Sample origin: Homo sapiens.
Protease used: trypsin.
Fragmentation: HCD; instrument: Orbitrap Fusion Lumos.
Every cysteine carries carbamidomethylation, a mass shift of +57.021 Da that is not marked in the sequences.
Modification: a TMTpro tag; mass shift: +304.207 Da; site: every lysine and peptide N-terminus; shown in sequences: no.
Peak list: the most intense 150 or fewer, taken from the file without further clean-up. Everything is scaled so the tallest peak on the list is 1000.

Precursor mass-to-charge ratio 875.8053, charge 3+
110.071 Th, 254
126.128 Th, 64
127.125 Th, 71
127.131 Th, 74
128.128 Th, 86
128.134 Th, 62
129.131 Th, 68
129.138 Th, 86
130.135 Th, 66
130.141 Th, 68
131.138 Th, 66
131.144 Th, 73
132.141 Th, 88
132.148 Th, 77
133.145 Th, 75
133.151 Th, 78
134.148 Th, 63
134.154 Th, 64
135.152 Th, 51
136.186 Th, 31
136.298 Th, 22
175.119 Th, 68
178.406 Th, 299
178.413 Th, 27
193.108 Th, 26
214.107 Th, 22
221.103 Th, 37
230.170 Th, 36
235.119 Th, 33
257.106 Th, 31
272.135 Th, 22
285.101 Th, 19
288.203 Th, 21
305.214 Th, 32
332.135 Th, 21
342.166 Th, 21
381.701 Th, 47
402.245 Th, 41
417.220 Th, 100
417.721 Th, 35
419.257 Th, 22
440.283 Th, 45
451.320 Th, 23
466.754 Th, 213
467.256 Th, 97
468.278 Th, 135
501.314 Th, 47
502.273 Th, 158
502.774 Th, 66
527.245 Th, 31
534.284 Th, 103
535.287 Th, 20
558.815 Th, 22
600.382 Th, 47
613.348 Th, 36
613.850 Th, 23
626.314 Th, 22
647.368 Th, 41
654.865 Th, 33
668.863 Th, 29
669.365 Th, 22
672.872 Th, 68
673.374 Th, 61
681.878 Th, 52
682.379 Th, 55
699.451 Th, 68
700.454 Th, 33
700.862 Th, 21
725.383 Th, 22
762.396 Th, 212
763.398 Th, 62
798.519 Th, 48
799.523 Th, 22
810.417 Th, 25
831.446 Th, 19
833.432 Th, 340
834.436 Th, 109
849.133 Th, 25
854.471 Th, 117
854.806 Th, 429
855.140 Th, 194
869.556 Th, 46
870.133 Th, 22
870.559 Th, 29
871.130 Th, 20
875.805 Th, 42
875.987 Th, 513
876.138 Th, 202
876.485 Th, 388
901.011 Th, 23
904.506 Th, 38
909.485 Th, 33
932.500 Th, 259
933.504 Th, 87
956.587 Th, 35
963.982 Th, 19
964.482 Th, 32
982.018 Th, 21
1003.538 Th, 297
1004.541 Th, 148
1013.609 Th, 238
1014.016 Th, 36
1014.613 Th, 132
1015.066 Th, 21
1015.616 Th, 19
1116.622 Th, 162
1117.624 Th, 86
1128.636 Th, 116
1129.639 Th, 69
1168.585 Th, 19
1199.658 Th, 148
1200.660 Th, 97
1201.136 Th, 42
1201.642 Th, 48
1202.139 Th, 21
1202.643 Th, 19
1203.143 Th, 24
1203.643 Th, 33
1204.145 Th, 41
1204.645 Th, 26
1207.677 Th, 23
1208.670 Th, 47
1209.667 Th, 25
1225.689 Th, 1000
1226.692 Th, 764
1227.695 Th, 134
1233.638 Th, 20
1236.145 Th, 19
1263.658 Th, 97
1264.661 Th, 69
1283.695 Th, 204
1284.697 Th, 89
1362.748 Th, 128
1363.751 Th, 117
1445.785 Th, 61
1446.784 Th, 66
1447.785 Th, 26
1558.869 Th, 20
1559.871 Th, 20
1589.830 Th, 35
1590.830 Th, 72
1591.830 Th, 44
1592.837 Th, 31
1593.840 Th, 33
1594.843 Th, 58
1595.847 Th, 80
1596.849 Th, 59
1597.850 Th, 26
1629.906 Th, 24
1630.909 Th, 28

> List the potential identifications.
1. NDLDAVALM(+15.99)HPDGSAVVVVLNR (0.99)

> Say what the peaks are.
110.071 H immonium, 126.128 tag reporter, 127.125 tag reporter, 127.131 tag reporter, 128.128 tag reporter, 128.134 tag reporter, 129.131 tag reporter, 129.138 tag reporter, 130.135 tag reporter, 130.141 tag reporter, 131.138 tag reporter, 131.144 tag reporter, 132.141 tag reporter, 132.148 tag reporter, 133.145 tag reporter, 133.151 tag reporter, 134.148 tag reporter, 134.154 tag reporter, 135.152 tag reporter, 175.119 y1, 235.119 int(HP), 257.106 int(M(+15.99)H-CO), 272.135 y2-NH3, 285.101 int(M(+15.99)H), 305.214 tag ion, 402.245 y3, 419.257 b1, 501.314 y4, 527.245 int(PDGSAV), 534.284 b2, 535.287 b2 13C, 600.382 y5, 613.348 y12^2, 613.850 y12^2 13C, 647.368 b3, 672.872 y13-H2O^2, 673.374 y13-H2O^2 13C, 681.878 y13^2, 682.379 y13^2 13C, 699.451 y6, 700.454 y6 13C, 700.862 b10^2, 762.396 b4, 763.398 b4 13C, 798.519 y7, 799.523 y7 13C, 833.432 b5, 834.436 b5 13C, 854.471 precursor-CH4SO^3, 869.556 y8, 870.133 precursor-NH3^3, 870.559 y8 13C, 875.805 precursor^3, 904.506 a6, 932.500 b6, 933.504 b6 13C, 956.587 y9, 963.982 b16^2, 964.482 b16^2 13C, 1003.538 b7, 1004.541 b7 13C, 1013.609 y10, 1014.613 y10 13C, 1015.616 y10 13C2, 1116.622 b8, 1117.624 b8 13C, 1128.636 y11, 1129.639 y11 13C, 1199.658 b9-CH4SO, 1200.660 b9-CH4SO 13C, 1207.677 y12-H2O, 1208.670 y12-NH3, 1209.667 y12-NH3 13C, 1225.689 y12, 1226.692 y12 13C, 1227.695 y12 13C2, 1263.658 b9, 1264.661 b9 13C, 1362.748 y13, 1363.751 y13 13C, 1445.785 y14-CH4SO, 1446.784 y14-CH4SO 13C, 1447.785 y14-CH4SO 13C2, 1558.869 y15-CH4SO, 1559.871 y15-CH4SO 13C, 1629.906 y16-CH4SO, 1630.909 y16-CH4SO 13C

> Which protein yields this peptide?
Lysosomal acid glucosylceramidase (GBA1, P04062), residues 481 to 502.

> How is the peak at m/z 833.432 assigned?
For m/z 833.432, the assignment is b5: the first 5 residues (NDLDA), charge 1+.

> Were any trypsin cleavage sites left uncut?
The peptide contains none.

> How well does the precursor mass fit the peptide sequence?
Taking 875.8045 as the calculated m/z, the error equals +0.9 ppm.